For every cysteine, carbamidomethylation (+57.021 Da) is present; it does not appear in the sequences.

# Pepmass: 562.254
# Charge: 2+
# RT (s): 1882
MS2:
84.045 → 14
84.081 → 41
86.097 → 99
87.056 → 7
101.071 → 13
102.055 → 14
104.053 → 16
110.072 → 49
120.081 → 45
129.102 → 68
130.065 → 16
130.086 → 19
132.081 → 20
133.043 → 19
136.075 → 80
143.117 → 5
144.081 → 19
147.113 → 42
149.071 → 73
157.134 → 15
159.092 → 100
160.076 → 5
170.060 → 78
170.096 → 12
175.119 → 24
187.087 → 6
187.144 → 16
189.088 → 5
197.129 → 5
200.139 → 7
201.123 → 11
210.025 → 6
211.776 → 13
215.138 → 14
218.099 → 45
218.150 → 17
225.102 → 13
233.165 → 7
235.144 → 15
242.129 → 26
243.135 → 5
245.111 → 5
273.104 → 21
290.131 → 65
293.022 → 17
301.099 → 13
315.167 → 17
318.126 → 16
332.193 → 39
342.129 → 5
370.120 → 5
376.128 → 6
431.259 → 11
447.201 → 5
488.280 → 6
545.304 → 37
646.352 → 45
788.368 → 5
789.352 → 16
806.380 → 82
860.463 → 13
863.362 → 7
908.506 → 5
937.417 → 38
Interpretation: WMCTGGVNAK
How sure: 99%
Mods: only the fixed ones
Chemical formula: C47H74N14O14S2
Calculated mass: 1122.4950 Da
Explained intensity: 46%
Bond coverage: 9 of 9
Measured neutral mass: 1122.493 Da
Ions assigned:
* 84.08 = immonium K-NH3
* 87.06 = immonium N
* 104.05 = immonium M
* 129.10 = y1-H2O
* 130.09 = y1-NH3
* 133.04 = immonium C(cam)
* 147.11 = y1
* 159.09 = immonium W
* 200.14 = y2-H2O
* 201.12 = y2-NH3
* 218.15 = y2
* 290.13 = a2
* 315.17 = y3-NH3
* 318.13 = b2
* 332.19 = y3
* 376.13 = CTGG internal
* 431.26 = y4
* 488.28 = y5
* 545.30 = y6
* 646.35 = y7
* 788.37 = y8-H2O
* 789.35 = y8-NH3
* 806.38 = y8
* 937.42 = y9

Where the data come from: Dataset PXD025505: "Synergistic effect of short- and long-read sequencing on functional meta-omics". The sample: organism: human gut metagenome; material: feces; clinical group: healthy; extract: protein fraction from sequential DNA/RNA/protein extraction, in-gel tryptic digest. Protease used: trypsin. For these measurements the instrument was Q Exactive HF.